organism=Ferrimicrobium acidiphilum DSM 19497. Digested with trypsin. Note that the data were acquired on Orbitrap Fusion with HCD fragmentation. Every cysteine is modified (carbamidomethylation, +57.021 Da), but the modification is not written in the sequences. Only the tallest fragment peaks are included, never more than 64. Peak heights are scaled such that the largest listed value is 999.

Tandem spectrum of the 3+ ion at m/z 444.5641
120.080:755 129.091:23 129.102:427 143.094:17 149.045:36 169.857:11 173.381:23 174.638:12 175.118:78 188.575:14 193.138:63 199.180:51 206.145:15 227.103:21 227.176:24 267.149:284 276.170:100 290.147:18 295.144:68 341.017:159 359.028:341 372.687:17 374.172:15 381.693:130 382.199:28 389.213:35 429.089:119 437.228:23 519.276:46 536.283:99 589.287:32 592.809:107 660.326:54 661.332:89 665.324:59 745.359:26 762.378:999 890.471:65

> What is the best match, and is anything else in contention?
FFFKPEFVN[+0.9840]R (confidence 99%)

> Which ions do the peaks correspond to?
immonium F = 120.080; y1 = 175.118; internal PE = 227.103; a2 = 267.149; internal FK = 276.170; y2 = 290.147; b2 = 295.144; y6-H2O^2 = 372.687; internal PEF = 374.172; y6^2 = 381.693; y3 = 389.213; y7-NH3^2 = 437.228; y8^2 = 519.276; y4 = 536.283; y9^2 = 592.809; y5 = 665.324; y6-NH3 = 745.359; y6 = 762.378; y7 = 890.471